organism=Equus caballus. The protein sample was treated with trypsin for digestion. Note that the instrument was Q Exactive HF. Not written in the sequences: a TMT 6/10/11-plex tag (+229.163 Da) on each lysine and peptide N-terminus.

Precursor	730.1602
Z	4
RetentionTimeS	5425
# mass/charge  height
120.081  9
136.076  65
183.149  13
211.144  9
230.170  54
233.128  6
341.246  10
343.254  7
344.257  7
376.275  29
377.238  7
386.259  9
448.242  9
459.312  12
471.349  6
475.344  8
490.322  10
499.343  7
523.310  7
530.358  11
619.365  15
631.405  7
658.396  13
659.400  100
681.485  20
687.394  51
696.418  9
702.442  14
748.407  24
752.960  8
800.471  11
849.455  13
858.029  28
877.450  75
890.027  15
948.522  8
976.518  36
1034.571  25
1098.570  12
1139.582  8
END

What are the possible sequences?
FLEEEVYPLLKPYESVM[+15.9949]K, confident

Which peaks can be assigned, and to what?
m/z 376.275: y1
m/z 523.310: y2
m/z 1098.570: y7
m/z 890.027: y11 2+
m/z 377.238: b1
m/z 490.322: b2
m/z 619.365: b3
m/z 748.407: b4
m/z 877.450: b5
m/z 976.518: b6
m/z 1139.582: b7
m/z 459.312: y2-CH4SO
m/z 1034.571: y7-CH4SO
m/z 858.029: y11-CH4SO 2+
m/z 849.455: a5
m/z 948.522: a6
m/z 681.485: internal PLLK
m/z 120.081: imm. F
m/z 136.076: imm. Y
m/z 230.170: tag ion

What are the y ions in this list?
y1, y2, y7 and y11.